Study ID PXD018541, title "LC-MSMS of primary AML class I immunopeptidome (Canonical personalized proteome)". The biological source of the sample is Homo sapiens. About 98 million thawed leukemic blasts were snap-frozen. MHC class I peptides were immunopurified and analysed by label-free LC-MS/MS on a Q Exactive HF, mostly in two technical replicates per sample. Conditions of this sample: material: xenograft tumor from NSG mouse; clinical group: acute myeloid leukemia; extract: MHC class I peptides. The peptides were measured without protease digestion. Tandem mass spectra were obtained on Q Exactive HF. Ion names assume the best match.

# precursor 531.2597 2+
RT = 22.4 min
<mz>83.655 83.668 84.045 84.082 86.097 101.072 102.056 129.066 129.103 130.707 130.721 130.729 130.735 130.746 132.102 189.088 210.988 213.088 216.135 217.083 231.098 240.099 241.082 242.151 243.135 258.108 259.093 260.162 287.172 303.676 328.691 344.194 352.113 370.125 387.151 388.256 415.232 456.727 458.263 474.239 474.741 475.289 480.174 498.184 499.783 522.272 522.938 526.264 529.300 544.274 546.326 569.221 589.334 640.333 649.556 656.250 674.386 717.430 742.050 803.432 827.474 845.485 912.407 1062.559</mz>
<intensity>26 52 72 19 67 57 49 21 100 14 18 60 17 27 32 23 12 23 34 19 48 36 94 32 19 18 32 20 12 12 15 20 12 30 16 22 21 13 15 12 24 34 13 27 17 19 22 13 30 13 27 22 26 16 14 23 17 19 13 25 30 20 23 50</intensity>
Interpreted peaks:
- y1 +I, 132.102
- y2 +Q, 260.162
- y3 +K, 388.256
- y4 +S, 475.289
- y5 +A, 546.326
- y6 +Q, 674.386
- y7 +E, 803.432
- b2 +EE, 259.093
- y2-H2O, 242.151
- y2-NH3, 243.135
- y4-NH3, 458.263
- y5-NH3, 529.300
- y6-H2O^2+, 328.691
- b2-H2O, 241.082
- b3-H2O, 370.125
- b4-H2O, 498.184
- b5-H2O, 569.221
- b6-H2O, 656.250
- b8-H2O, 912.407
- a1, 102.056
- a2, 231.098
- internal ASK, 287.172
- internal SKQ, 344.194
- internal EEQ, 387.151
- internal QASK, 415.232
- Imm-E-H2O, 84.045
- Imm-K-NH3, 84.082
- Imm-L/I, 86.097
- Imm-Q, 101.072
Match: EEEQASKQI 99%
Modifications: none
Elemental formula: C43H72N12O19
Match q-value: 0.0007
From protein: Kinesin-like protein KIF2A (KIF2A, O00139)
Taxon: Homo sapiens
Neutral mass: 1060.505 Da
Order not shown by the fragments: none